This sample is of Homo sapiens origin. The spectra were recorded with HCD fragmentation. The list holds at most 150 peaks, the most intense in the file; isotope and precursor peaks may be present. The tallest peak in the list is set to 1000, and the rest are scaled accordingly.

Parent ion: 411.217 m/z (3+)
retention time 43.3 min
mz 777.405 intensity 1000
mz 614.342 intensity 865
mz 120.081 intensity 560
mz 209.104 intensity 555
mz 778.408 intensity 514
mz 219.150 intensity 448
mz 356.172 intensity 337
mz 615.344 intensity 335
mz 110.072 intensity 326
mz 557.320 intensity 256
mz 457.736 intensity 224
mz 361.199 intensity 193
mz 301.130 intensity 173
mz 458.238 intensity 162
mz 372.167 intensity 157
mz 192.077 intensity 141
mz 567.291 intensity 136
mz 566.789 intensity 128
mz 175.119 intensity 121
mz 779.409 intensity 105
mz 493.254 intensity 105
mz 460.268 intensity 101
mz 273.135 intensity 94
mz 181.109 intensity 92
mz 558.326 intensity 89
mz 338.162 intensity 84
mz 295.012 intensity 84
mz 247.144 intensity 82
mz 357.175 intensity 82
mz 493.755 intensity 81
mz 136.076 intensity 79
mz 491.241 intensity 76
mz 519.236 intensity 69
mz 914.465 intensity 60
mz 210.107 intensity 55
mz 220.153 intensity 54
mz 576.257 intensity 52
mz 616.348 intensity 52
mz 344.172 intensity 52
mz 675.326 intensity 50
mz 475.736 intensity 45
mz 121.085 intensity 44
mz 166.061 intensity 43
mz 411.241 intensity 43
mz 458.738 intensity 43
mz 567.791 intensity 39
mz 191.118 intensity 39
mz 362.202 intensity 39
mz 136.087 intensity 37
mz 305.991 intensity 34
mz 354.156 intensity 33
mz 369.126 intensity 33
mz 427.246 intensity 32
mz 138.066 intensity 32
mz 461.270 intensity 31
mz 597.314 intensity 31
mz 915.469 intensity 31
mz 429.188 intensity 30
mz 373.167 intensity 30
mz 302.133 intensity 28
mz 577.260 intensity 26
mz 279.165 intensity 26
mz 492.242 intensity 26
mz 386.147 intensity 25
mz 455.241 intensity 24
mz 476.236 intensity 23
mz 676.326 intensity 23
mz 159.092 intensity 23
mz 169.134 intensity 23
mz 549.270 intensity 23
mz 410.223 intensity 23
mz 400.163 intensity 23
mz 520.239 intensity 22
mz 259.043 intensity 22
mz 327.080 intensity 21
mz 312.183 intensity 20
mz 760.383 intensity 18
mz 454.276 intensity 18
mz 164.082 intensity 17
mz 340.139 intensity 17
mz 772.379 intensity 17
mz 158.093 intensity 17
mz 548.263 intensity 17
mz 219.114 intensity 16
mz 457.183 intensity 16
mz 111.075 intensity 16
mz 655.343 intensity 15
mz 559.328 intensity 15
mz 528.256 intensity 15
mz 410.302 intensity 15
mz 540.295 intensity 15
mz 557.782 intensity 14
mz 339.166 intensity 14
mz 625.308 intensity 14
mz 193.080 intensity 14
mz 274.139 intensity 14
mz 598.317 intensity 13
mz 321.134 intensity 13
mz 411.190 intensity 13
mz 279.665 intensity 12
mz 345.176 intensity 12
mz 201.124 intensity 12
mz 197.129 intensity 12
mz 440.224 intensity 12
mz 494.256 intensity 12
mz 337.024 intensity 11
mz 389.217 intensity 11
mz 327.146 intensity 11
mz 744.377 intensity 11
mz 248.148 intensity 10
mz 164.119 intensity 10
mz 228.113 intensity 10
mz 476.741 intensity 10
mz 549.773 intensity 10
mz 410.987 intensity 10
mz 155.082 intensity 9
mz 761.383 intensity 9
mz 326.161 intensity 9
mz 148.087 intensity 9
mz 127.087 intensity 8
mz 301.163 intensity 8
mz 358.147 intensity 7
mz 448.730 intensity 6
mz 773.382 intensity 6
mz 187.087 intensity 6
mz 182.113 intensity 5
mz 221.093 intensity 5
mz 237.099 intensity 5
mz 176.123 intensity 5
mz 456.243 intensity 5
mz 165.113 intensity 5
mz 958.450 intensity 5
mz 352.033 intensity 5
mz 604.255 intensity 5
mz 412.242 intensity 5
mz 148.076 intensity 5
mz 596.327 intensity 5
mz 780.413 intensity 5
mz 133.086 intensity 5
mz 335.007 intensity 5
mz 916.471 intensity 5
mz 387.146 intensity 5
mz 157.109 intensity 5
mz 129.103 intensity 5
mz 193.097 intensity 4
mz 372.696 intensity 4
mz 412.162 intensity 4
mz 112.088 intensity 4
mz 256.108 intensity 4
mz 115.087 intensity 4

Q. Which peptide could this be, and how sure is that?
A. VFAHYGPVWR
Confidence in the match: very high, 99%
Alternatives: none

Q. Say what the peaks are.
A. immonium H at 110.07, immonium H 13C at 111.08, immonium R-17 at 112.09, immonium F at 120.08, immonium F 13C at 121.09, GP-28 internal at 127.09, immonium Y at 136.08, GP internal at 155.08, y1-18 at 157.11, y1-17 at 158.09, immonium W at 159.09, PV-28 internal at 169.13, y1 at 175.12, y1 13C at 176.12, AH-28 internal at 181.11, AH-28 internal 13C at 182.11, FA-28 internal at 191.12, YG-28 internal at 193.10, PV internal at 197.13, AH internal at 209.10, AH internal 13C at 210.11, FA internal at 219.11, a2 at 219.15, a2 13C at 220.15, YG internal at 221.09, b2 at 247.14, b2 13C at 248.15, HY-28 internal at 273.14, HY-28 internal 13C at 274.14, y4(2+) at 279.17, y4(2+) 13C at 279.67, HY internal at 301.13, HY internal 13C at 302.13, y2-17 at 344.17, y2-17 13C at 345.18, FAH internal at 356.17, FAH internal 13C at 357.18, y2 at 361.20, y2 13C at 362.20, AHY internal at 372.17, AHY internal 13C at 373.17, a4 at 427.25, AHYG internal at 429.19, b4 at 455.24, b4 13C at 456.24, y7(2+) at 457.74, y7(2+) 13C at 458.24, y7(2+) 13C2 at 458.74, y3 at 460.27, y3 13C at 461.27, y8(2+) at 493.25, y8(2+) 13C at 493.76, y8(2+) 13C2 at 494.26, FAHY internal at 519.24, FAHY internal 13C at 520.24, y4-17 at 540.30, y4 at 557.32, y4 13C at 558.33, y4 13C2 at 559.33, y9(2+) at 566.79, y9(2+) 13C at 567.29, y9(2+) 13C2 at 567.79, y5-17 at 597.31, y5-17 13C at 598.32, y5 at 614.34, y5 13C at 615.34, y5 13C2 at 616.35, b6 at 675.33, b6 13C at 676.33, y6-17 at 760.38, y6-17 13C at 761.38, b7 at 772.38, b7 13C at 773.38, y6 at 777.41, y6 13C at 778.41, y6 13C2 at 779.41, y6 13C3 at 780.41, y7 at 914.47, y7 13C at 915.47, y7 13C2 at 916.47

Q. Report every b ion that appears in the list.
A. b2, b4, b6 and b7.

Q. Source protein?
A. Cytochrome P450 2U1 (CYP2U1, Q7Z449), residues 166 to 175.